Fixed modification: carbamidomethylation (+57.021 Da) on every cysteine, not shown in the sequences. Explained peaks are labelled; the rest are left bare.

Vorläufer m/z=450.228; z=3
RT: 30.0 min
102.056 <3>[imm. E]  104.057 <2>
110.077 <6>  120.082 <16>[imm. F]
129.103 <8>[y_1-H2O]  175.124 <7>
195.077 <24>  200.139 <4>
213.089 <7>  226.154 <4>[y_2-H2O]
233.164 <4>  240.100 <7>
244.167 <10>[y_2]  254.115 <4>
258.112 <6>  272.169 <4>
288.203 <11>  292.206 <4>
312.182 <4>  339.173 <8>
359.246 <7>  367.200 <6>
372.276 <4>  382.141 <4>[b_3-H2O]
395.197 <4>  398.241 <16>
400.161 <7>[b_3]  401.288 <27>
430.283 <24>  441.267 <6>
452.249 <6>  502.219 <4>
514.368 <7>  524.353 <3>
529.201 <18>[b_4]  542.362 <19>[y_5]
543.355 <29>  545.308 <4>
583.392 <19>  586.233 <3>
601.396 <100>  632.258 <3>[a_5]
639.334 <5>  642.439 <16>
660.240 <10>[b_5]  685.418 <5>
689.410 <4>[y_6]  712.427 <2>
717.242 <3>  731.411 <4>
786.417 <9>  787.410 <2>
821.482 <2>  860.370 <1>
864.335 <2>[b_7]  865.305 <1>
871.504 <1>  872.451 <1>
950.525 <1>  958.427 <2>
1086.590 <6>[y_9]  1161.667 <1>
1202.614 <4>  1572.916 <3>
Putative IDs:
* FDHEMFGLKPK (prob. 0.99)
Elemental formula: C63H93N15O16S; Theoretical neutral mass: 1347.6645 Da; Bond coverage: 7 of 10; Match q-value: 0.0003

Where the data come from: Digestion enzyme: trypsin.